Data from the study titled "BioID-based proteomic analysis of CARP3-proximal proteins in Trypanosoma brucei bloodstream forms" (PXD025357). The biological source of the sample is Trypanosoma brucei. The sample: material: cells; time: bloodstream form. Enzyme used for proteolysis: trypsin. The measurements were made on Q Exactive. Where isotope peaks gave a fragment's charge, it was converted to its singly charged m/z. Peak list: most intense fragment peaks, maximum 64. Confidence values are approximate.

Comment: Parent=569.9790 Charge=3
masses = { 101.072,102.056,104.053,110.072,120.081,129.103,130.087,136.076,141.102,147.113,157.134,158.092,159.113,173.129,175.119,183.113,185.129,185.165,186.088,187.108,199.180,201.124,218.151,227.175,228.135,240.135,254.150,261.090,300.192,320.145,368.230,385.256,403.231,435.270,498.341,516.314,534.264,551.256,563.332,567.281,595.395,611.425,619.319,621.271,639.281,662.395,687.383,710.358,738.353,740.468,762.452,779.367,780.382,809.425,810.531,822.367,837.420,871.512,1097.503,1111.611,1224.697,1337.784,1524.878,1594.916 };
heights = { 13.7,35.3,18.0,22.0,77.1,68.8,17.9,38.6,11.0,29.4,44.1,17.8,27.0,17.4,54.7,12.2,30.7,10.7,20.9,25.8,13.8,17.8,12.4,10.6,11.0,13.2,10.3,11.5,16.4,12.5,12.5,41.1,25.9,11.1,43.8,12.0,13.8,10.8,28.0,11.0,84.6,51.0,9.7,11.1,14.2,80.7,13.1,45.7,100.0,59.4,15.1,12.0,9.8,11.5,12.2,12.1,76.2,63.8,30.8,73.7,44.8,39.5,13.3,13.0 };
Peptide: HRDETVVMEILPLR, 99%
Modified residues: none
Elemental formula: C74H126N22O22S
Cleavages seen: 8 of 13
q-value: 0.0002
Protein match: Aldehyde dehydrogenase (Tb06.5F5.780, Q583M9)
Residues: 65-78
Protein's organism: Trypanosoma brucei
Residues whose order the peaks leave open: H1-T5, P12-L13
Interpreted peaks: 102.056 [Imm-E], 104.053 [Imm-M], 110.072 [Imm-H], 158.092 [y1-NH3], 175.119 [y1], 300.192 [TVV internal], 320.145 [b5++], 368.230 [y3-NH3], 385.256 [y3], 498.341 [y4], 611.425 [y5], 621.271 [b5-H2O], 639.281 [b5], 710.358 [a6], 738.353 [b6], 740.468 [y6], 809.425 [a7], 837.420 [b7], 871.512 [y7], 1097.503 [b9]